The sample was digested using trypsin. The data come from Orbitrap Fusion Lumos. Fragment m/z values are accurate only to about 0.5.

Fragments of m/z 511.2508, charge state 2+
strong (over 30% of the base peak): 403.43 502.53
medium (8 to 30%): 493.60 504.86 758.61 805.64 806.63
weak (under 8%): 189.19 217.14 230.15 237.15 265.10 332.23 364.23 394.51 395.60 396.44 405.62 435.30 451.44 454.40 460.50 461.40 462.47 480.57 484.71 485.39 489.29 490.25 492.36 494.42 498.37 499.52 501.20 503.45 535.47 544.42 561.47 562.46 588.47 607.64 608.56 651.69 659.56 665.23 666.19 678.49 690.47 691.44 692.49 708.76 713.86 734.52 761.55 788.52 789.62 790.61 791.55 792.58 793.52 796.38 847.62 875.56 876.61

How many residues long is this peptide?
9 residues in total.

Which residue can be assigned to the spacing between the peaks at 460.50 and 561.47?
They sit 100.97 apart, and that matches threonine (T) (residue mass 101.05).

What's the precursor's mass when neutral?
By the relation M = (m/z − 1.00728) × 2, M is 1020.487 Da.

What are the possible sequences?
DTPFTQANK
Reliability: very strong, 99%

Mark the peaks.
y4 at 460.50 | y5 at 561.47 | y7 at 805.64 | y7^2 at 403.43 | b2 at 217.14 | b8 at 875.56 | precursor-H2O^2 at 502.53 | y7 M+1 at 806.63 | b8 M+1 at 876.61